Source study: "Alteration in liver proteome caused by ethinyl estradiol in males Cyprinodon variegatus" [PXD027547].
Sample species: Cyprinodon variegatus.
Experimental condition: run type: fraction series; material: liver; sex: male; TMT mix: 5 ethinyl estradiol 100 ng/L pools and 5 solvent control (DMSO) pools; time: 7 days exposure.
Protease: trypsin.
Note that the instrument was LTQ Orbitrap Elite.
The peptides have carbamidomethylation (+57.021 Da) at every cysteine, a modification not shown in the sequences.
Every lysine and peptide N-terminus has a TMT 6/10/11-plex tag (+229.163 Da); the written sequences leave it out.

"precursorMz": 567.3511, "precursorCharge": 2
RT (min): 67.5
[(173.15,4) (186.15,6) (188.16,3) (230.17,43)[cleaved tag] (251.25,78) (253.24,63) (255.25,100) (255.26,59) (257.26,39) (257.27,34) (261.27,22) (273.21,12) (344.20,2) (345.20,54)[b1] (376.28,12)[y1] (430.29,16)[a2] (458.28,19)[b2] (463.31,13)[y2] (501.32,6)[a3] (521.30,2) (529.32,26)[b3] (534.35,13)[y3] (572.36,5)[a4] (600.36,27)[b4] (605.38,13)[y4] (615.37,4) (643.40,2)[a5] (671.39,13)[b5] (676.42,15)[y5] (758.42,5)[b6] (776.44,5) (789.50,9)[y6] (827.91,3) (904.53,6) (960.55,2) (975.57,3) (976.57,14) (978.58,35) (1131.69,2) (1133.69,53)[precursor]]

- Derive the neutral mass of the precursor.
  Taking the proton mass 1.00728 off the m/z and then multiplying by 2 gives 1132.688 Da.

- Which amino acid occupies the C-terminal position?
  K, lysine.

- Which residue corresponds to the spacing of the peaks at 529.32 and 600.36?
  Difference 71.04, in line with alanine (A) (residue mass 71.04).

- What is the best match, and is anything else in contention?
  DIAAASK
P(correct): 99%
Could also be: none found

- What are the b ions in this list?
  b1, b2, b3, b4, b5 and b6.

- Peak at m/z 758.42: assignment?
  Ion: b6. m/z: 758.42. Corresponds to the first 6 residues (DIAAAS), charge 1+.

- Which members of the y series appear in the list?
  y1, y2, y3, y4, y5 and y6.

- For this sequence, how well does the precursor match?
  m/z calculated: 567.3502. Resulting error: +1.7 ppm.